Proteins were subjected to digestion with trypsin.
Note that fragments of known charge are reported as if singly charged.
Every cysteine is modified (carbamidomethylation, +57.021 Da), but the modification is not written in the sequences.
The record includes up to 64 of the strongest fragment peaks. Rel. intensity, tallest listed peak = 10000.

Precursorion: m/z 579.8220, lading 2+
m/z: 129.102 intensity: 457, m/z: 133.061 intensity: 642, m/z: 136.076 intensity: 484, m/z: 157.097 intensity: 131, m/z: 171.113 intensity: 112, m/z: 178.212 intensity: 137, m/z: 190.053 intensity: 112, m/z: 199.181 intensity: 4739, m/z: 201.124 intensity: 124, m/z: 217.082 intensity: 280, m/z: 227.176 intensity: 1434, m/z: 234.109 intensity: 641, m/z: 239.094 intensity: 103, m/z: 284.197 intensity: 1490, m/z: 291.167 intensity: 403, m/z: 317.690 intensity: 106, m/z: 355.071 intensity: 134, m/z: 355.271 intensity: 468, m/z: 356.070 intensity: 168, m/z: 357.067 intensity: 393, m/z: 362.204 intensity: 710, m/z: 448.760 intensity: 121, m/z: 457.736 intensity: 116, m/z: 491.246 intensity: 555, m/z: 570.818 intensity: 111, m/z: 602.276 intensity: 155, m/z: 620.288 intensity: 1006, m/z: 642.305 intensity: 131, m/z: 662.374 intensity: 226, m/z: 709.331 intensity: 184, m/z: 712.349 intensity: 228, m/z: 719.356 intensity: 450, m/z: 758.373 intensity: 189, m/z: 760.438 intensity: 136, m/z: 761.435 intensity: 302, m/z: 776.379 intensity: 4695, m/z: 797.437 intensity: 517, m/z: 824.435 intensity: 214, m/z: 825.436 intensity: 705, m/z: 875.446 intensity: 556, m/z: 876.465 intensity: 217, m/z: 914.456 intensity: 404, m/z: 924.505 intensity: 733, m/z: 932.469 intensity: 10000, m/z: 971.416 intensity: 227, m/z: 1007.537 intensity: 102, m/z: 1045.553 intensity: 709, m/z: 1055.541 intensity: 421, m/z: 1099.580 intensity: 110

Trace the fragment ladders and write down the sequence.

Precursor (2+) at m/z 579.8220: neutral mass 1157.629 Da.

With water plus a proton (19.018) as the starting point, the y ladder from the C-terminus reads:
y? 291.167: +272.149 = a gap, left open
y? 362.204: +71.037 = A
y? 491.246: +129.042 = E
y? 620.288: +129.042 = E
y? 719.356: +99.068 = V
y? 776.379: +57.023 = G
y? 875.446: +99.067 = V
y? 932.469: +57.023 = G
y? 1045.553: +113.084 = L/I
Delta mass, final y ion to intact peptide (MH+): 113.08 = L/I

The b series goes from the N-terminus, and its starting value is a proton (1.007):
b2 227.176: +226.169 = a mass that would fit L/I + L/I
b3 284.197: +57.021 = G
b? 797.437: +513.240 = a gap, left open

That gives LLGVGVEEA[272.149]; these steps do not settle the rest. L stands for leucine or isoleucine, which have the same mass.

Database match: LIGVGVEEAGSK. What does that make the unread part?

GSK weighs 272.148, for the gap of 272.149.
Calculated mass 1157.629 Da; observed 1157.629 Da.

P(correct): 99%
Marked peaks: {"129.102": "y_1-H2O", "157.097": "int GV", "171.113": "int IG", "199.181": "a_2", "227.176": "b_2", "284.197": "b_3", "291.167": "y_3", "362.204": "y_4", "457.736": "y_10-H2O++", "491.246": "y_5", "570.818": "parent-H2O++", "602.276": "y_6-H2O", "620.288": "y_6", "719.356": "y_7", "758.373": "y_8-H2O", "776.379": "y_8", "797.437": "b_8", "875.446": "y_9", "914.456": "y_10-H2O", "932.469": "y_10", "1045.553": "y_11"}